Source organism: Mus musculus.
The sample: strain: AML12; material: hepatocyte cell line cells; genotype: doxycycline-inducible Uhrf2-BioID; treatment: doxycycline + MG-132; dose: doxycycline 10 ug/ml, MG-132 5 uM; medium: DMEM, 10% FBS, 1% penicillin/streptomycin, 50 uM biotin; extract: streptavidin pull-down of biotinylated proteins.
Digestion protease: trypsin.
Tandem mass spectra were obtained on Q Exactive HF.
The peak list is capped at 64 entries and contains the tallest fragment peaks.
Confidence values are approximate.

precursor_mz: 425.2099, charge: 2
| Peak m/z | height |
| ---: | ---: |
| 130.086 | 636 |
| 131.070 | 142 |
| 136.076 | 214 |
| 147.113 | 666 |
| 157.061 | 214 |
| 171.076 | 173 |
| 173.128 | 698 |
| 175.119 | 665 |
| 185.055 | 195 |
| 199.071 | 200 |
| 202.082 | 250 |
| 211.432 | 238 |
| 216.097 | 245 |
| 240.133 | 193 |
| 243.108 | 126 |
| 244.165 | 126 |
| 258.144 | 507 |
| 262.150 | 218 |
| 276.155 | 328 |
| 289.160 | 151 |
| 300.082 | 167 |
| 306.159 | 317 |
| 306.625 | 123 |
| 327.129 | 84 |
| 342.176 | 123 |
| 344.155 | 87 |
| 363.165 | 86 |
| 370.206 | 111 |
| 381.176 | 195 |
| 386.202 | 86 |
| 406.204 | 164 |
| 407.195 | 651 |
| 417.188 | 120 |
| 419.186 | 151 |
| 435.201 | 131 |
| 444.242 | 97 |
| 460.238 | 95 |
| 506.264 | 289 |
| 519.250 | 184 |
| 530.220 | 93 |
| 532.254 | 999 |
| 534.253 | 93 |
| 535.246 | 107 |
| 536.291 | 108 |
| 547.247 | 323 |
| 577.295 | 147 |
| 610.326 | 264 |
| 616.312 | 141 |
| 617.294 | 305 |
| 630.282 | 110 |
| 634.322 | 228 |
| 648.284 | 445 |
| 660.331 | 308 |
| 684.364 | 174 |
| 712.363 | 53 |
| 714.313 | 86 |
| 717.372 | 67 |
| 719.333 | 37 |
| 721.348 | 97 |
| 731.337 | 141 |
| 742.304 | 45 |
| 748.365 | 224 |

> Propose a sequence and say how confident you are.
TNQVMEK, probability 0.99

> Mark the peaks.
y1-NH3+ 130.086
y1+ 147.113
b2-NH3+ 199.071
b2+ 216.097
y2-H2O+ 258.144
y2+ 276.155
b3-NH3+ 327.129
internal NQV 342.176
b3+ 344.155
y3+ 407.195
y4+ 506.264
y5-H2O+ 616.312
y5-NH3+ 617.294
y5+ 634.322
y6-NH3+ 731.337
y6+ 748.365

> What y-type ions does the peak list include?
y1, y2, y3, y4, y5 and y6.

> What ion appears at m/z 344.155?
The m/z 344.155 peak is b3+, meaning the first 3 residues (TNQ), charge 1+.

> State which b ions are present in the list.
b2 and b3.